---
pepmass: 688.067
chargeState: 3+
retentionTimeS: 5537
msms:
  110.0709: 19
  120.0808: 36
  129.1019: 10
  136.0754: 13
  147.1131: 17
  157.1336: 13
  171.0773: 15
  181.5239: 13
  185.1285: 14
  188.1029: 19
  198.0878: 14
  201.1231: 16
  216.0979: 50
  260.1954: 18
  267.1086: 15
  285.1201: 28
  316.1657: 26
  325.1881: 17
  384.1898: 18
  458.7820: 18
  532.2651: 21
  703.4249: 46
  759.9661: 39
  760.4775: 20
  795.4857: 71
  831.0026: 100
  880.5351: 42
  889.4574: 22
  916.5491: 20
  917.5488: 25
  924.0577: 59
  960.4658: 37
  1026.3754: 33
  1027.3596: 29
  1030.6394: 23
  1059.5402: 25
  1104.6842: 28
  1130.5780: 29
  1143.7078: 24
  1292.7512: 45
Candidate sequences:
1) NTSVAALLTSPLRPLMHIK (confident, 99%)
Molecular formula: C92H160N26O25S | Theoretical neutral mass: 2061.1769 Da | Bonds covered: 10 of 18 | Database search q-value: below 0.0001 | Species: Toxoplasma gondii | Stretches of unproven order: N1-T2, T9-S10, P11-H17
Ions assigned: {"imm H": 110.07, "y1-H2O": 129.10, "y1": 147.11, "int(AL-CO)": 157.13, "int(AL)": 185.13, "a2": 188.10, "b2-H2O": 198.09, "b2": 216.10, "y2": 260.20, "b3-H2O": 285.12, "b4-H2O": 384.19, "y12^2": 703.42, "y13^2": 759.97, "y14^2": 795.49, "y15^2": 831.00, "y16^2": 880.54, "y17^2": 924.06, "y9": 1104.68, "y11": 1292.75}
Likely also present: FPAVEWIGWNR (2+), giving b3 316.17, y4 532.27, y7 960.47, y8 1059.54, y9 1130.58

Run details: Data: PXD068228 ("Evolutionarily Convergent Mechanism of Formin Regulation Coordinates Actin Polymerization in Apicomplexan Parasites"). The sample derives from Toxoplasma gondii ME49. Sample conditions: strain: ME49; extract: in-gel tryptic digest. The proteins were cleaved with trypsin. The mass spectrometer was Orbitrap Eclipse.